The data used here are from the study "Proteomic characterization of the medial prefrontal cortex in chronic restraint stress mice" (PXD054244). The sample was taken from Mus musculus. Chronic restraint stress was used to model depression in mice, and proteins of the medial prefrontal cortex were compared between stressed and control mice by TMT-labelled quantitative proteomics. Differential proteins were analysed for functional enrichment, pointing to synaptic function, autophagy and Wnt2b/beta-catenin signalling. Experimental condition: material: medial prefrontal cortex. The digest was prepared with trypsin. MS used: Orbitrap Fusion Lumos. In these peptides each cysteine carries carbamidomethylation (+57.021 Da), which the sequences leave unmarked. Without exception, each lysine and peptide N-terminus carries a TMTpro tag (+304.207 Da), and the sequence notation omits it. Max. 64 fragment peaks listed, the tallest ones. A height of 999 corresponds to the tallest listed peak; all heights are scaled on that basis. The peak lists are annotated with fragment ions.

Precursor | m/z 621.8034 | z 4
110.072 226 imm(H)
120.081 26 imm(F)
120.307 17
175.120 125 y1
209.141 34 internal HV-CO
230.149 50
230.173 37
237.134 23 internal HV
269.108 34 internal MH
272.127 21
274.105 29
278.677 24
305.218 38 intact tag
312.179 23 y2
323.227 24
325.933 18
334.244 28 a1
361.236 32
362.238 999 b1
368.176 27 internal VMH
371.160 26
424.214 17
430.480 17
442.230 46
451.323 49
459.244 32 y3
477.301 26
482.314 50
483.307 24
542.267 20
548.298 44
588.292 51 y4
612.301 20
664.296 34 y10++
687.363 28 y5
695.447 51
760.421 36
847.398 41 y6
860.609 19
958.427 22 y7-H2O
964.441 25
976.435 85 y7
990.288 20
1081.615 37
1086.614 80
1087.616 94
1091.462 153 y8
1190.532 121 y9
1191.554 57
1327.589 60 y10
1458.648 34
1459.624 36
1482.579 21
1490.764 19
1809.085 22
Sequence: GPLPSNGVMHVDECVEFHR (good)
Modifications: only the fixed ones; Elemental formula: C101[13C]7H167N29[15N]2O32S2; Monoisotopic mass: 2483.2010 Da; Matched intensity: 66%; Bond coverage: 11 of 18; Measured neutral mass: 2483.184 Da; Order not shown by the fragments: P2-M9